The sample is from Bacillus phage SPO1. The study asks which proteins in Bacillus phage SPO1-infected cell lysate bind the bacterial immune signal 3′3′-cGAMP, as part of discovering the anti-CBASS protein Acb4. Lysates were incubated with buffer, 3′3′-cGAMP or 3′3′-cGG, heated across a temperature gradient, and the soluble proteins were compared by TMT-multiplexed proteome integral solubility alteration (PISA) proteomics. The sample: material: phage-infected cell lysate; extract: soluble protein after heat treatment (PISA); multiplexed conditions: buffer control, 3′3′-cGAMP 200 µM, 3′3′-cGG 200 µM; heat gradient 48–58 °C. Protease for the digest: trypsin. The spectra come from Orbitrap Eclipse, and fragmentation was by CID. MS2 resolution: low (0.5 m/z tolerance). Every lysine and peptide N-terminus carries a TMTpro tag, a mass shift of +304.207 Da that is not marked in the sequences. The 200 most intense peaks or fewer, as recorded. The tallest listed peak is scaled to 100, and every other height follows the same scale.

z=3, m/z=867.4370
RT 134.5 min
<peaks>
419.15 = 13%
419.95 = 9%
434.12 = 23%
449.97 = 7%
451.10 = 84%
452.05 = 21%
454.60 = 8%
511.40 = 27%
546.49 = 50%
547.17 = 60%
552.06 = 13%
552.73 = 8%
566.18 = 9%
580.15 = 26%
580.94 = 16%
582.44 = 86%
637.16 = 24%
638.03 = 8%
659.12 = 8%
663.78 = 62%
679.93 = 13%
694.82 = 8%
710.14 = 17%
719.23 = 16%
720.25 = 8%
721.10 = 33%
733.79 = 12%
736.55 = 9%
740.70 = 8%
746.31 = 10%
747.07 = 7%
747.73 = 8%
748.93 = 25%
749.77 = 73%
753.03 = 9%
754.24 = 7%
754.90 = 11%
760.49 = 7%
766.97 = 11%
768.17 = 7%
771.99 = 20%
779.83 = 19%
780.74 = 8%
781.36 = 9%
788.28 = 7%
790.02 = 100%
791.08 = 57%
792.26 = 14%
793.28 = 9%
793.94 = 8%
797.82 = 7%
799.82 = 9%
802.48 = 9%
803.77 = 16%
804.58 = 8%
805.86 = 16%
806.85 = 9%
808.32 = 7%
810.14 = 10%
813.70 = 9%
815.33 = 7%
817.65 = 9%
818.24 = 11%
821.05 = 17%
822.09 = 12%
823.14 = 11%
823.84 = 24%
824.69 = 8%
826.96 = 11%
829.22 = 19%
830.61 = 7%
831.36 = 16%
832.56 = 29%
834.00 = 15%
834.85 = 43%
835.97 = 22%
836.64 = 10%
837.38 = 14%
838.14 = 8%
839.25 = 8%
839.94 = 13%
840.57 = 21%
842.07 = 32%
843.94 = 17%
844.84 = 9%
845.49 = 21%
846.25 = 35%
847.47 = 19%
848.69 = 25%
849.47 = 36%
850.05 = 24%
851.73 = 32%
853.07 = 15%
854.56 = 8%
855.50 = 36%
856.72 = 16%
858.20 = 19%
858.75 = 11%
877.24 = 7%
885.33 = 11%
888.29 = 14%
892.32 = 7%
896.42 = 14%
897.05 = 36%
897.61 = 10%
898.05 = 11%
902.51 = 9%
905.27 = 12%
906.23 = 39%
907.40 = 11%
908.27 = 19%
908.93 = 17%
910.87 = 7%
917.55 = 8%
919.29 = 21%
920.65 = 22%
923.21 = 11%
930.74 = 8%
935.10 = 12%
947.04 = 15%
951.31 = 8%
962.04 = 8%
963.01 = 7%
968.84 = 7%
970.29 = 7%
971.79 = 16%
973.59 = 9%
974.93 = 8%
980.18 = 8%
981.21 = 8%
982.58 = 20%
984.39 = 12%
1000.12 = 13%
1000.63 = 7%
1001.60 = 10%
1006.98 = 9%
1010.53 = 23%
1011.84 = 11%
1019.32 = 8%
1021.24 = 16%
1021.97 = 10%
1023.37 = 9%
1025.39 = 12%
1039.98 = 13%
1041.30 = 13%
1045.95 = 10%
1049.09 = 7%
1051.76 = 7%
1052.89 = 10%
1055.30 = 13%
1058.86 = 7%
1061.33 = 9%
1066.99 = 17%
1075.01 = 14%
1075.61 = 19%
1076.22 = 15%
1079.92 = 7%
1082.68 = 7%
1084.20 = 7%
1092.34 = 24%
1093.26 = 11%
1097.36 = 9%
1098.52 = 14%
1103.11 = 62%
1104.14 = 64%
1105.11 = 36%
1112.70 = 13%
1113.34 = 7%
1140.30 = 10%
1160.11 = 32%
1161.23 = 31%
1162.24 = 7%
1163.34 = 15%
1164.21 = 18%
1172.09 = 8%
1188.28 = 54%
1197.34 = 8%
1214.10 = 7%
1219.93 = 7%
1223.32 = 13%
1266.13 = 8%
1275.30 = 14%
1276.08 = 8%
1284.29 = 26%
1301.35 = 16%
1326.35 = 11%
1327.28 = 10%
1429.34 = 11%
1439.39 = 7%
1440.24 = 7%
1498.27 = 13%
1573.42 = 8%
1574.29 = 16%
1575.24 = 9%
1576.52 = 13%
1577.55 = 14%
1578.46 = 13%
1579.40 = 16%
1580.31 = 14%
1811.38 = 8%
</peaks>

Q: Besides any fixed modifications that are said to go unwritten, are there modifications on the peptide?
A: Yes, modified as follows: oxidation on M20.

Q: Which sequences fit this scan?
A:
1. IAQYGAIAAYNGPSEPLEEM(ox)R, 99%

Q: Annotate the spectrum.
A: y3 = 451.10, y3+i = 452.05, b10²⁺ = 663.78, y12²⁺ = 719.23, b11²⁺ = 721.10, b12²⁺ = 749.77, y6 or y14²⁺ = 790.02, b13²⁺ = 797.82, b15²⁺ = 906.23, b6 = 908.27, y17²⁺ = 910.87, y7 = 919.29, b7 = 1021.24, b8 = 1092.34, b8+i = 1093.26, y9 = 1103.11, y10 = 1160.11, b9 = 1163.34, b10 = 1326.35, b10+i = 1327.28, y14 = 1579.40, y14+i = 1580.31